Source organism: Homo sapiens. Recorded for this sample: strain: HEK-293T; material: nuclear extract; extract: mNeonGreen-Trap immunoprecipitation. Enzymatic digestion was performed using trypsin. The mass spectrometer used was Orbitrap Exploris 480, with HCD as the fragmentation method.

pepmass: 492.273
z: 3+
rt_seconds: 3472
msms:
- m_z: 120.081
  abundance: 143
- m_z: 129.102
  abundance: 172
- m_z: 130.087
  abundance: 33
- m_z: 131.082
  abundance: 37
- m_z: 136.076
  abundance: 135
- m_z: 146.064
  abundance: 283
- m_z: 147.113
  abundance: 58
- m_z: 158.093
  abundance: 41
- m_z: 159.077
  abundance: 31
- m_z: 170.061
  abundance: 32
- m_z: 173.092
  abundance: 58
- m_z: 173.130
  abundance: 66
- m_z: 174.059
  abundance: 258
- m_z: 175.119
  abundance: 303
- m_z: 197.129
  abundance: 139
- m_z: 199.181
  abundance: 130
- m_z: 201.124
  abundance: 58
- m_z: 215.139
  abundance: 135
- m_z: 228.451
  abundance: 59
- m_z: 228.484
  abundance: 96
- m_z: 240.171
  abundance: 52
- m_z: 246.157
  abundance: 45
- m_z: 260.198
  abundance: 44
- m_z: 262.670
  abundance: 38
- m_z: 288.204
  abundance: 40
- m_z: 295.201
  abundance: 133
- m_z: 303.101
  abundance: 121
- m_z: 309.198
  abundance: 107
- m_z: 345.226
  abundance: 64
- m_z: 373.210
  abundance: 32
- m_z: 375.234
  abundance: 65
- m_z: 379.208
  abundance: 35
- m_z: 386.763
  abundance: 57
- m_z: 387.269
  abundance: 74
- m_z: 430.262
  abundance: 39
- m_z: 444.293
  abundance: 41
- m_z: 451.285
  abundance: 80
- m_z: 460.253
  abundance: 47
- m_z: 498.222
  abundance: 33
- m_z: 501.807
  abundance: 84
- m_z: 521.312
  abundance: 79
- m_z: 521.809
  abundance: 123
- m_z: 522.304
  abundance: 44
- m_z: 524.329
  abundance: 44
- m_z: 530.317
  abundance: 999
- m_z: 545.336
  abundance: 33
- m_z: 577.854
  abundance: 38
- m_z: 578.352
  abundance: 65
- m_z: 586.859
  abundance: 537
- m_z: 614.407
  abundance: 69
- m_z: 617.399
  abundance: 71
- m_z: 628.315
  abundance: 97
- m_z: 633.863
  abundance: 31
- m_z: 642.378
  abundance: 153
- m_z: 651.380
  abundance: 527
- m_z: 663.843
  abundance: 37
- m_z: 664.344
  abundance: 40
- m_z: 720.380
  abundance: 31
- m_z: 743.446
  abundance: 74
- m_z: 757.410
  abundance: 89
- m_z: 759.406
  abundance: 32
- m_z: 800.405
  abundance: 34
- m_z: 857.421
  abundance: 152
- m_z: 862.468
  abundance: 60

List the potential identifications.
(+42.01)-MEIGTEISRKIR [0.99]

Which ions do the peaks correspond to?
131.082 (internal GT-28); 146.064 (a1); 158.093 (y1-17); 159.077 (internal GT); 173.130 (internal IS-28); 174.059 (b1); 175.119 (y1); 201.124 (internal IS); 288.204 (y2); 303.101 (b2); 386.763 (y6(2+)); 451.285 (y7(2+)); 501.807 (y8(2+)); 521.312 (y9-18(2+)); 521.809 (y9-17(2+)); 530.317 (y9(2+)); 577.854 (y10-18(2+)); 578.352 (y10-17(2+)); 586.859 (y10(2+)); 642.378 (y11-18(2+)); 651.380 (y11(2+))